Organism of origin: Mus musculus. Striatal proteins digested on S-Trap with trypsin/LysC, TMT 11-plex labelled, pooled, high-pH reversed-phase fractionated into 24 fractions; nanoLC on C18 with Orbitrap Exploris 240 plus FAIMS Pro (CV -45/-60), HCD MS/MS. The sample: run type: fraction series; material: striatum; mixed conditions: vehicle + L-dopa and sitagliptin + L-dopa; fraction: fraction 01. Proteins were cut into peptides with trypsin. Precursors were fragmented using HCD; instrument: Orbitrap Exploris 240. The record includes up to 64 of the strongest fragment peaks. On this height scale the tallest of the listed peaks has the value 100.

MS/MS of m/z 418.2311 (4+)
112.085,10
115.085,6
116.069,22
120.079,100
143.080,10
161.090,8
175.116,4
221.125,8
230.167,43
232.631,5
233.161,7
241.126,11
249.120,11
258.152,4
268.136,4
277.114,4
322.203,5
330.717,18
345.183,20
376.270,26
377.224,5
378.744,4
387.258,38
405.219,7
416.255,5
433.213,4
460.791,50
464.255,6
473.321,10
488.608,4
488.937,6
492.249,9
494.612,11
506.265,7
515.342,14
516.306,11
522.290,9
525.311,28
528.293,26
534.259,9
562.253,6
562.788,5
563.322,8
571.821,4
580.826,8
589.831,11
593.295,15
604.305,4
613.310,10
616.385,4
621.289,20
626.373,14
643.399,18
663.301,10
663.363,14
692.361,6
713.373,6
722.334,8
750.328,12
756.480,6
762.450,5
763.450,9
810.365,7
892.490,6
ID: STRFEEFLQRK[+229.1629]
Confidence in the match: 0.99
PTMs: a TMT 6/10/11-plex tag on K11; Calculated monoisotopic mass: 1668.9150 Da; Intensity explained: 73%; Cleavages seen: 9 of 10; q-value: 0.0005; Protein match: 2-oxoglutarate dehydrogenase complex component E1 (Ogdh, Q60597); Residues: 261-271; Organism: Mus musculus; Measured neutral mass: 1668.895 Da; Order taken from the database: Q9-R10
Ion assignments:
112.085,10 [imm(R-NH3)]
115.085,6 [none]
116.069,22 [none]
120.079,100 [imm(F)]
143.080,10 [none]
161.090,8 [a2]
175.116,4 [none]
221.125,8 [none]
230.167,43 [cleaved tag]
232.631,5 [none]
233.161,7 [none]
241.126,11 [none]
249.120,11 [int. FE-CO]
258.152,4 [int. TR]
268.136,4 [none]
277.114,4 [int. FE]
322.203,5 [y3-NH3(2+)]
330.717,18 [y3(2+)]
345.183,20 [b3]
376.270,26 [y1]
377.224,5 [none]
378.744,4 [y4-NH3(2+)]
387.258,38 [y4(2+)]
405.219,7 [int. TRF]
416.255,5 [none]
433.213,4 [int. RFE]
460.791,50 [y5(2+)]
464.255,6 [a4]
473.321,10 [none]
488.608,4 [none]
488.937,6 [none]
492.249,9 [b4]
494.612,11 [y9(3+)]
506.265,7 [none]
515.342,14 [y2-NH3]
516.306,11 [y6-H2O(2+)]
522.290,9 [none]
525.311,28 [y6(2+)]
528.293,26 [y10(3+)]
534.259,9 [int. TRFE]
562.253,6 [int. RFEE]
562.788,5 [none]
563.322,8 [none]
571.821,4 [none]
580.826,8 [y7-H2O(2+)]
589.831,11 [y7(2+)]
593.295,15 [a5]
604.305,4 [none]
613.310,10 [none]
616.385,4 [none]
621.289,20 [b5]
626.373,14 [none]
643.399,18 [y3-NH3]
663.301,10 [none]
663.363,14 [y8(2+)]
692.361,6 [none]
713.373,6 [none]
722.334,8 [a6]
750.328,12 [b6]
756.480,6 [y4-NH3]
762.450,5 [none]
763.450,9 [none]
810.365,7 [none]
892.490,6 [none]